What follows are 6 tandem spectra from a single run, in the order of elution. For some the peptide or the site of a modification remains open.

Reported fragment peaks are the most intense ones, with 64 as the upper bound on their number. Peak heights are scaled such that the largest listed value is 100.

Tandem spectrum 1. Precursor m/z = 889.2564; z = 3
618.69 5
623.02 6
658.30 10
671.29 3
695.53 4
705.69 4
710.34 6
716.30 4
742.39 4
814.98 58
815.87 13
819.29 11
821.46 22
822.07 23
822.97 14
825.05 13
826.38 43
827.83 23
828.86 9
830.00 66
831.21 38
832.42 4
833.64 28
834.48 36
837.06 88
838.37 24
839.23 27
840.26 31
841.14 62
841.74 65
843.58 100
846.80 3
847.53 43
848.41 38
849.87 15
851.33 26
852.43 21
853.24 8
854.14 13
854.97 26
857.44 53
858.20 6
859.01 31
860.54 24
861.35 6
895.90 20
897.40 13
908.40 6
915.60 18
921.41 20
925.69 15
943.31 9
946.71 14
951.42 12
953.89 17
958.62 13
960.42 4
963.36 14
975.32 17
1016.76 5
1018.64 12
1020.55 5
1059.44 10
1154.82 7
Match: no peptide assigned

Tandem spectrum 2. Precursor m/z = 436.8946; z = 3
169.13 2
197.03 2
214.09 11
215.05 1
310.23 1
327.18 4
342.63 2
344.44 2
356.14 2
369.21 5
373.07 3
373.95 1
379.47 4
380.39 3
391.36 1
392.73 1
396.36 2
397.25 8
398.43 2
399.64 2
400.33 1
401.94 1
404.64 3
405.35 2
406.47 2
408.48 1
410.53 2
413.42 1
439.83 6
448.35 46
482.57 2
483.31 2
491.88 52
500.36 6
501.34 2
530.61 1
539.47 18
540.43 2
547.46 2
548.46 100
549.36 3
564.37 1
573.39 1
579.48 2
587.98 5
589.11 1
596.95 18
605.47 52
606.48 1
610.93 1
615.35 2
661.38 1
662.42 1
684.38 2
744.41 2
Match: VNLSPNHNQSAK
Certainty: 95%
Share of listed intensity explained: 74%
Bonds covered: 6 of 11
Stretches of unproven order: P5-N6, N8-K12
Labelled peaks:
197.03 b2-NH3
214.09 b2
327.18 b3
397.25 b4-NH3
398.43 b4-NH3 M+1
448.35 y8 2+
491.88 y9 2+
539.47 y10-H2O 2+
547.46 y5
548.46 y10 2+
605.47 y11 2+
684.38 y6
744.41 b7-H2O

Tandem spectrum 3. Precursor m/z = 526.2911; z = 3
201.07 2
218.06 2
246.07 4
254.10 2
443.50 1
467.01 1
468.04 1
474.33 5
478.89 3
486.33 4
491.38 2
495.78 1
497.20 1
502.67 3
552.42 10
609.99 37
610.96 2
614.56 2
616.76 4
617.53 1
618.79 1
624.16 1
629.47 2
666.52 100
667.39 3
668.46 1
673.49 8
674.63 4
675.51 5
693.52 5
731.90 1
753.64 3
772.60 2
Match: no peptide assigned

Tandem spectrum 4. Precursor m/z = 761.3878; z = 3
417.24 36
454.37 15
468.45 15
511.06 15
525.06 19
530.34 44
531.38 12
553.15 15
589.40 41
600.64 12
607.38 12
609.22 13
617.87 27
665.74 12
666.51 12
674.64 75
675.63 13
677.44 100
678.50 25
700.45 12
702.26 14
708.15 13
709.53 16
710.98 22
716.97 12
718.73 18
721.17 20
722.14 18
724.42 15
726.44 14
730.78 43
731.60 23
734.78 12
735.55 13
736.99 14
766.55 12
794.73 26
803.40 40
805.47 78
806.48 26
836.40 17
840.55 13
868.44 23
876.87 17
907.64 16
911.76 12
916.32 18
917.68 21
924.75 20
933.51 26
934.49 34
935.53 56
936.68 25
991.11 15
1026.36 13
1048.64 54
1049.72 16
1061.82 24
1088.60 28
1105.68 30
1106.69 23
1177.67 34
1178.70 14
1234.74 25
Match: unknown

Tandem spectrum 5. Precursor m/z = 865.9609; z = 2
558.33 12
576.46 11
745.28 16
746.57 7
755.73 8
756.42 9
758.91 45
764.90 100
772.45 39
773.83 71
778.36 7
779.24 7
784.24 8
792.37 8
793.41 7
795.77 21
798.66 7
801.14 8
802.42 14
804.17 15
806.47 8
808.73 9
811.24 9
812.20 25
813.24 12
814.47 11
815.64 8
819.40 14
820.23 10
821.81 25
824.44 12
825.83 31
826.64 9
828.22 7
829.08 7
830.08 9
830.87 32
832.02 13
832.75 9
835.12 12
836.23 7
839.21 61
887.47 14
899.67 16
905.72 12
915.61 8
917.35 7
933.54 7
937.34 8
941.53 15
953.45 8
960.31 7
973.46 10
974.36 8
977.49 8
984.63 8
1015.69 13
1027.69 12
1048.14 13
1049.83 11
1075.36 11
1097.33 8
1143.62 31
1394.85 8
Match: no reliable match

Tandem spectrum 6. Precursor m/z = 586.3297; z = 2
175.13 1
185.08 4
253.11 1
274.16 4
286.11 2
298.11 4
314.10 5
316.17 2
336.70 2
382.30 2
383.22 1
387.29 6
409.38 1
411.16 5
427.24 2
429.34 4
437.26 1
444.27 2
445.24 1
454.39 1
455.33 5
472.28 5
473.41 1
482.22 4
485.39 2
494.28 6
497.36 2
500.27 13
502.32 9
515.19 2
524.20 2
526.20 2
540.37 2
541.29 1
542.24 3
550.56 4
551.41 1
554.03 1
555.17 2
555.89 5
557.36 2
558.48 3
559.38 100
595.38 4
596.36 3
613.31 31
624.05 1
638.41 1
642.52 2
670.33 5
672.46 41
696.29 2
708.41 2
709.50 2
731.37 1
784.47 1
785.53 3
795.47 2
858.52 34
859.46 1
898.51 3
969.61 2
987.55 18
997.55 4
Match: WEGDAILIVR
Certainty: 90%
Share of listed intensity explained: 54%
Bonds covered: 6 of 9
Stretches of unproven order: W1-E2, G3-A5
Labelled peaks:
274.16 y2
298.11 b2-H2O
316.17 b2
387.29 y3
500.27 y4
559.38 b5
613.31 y5
672.46 b6
785.53 b7
898.51 b8
997.55 b9

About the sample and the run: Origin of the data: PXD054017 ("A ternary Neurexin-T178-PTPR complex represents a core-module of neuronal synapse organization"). The study covers Mus musculus and Rattus norvegicus. Recorded for this sample: material: brain membrane fraction; treatment: affinity purification with anti-CAC1E; method: Orbitrap Elite, CID top10. Protein cleavage by trypsin. The fragmentation method was CID. Fragment m/z values are accurate only to about 0.5.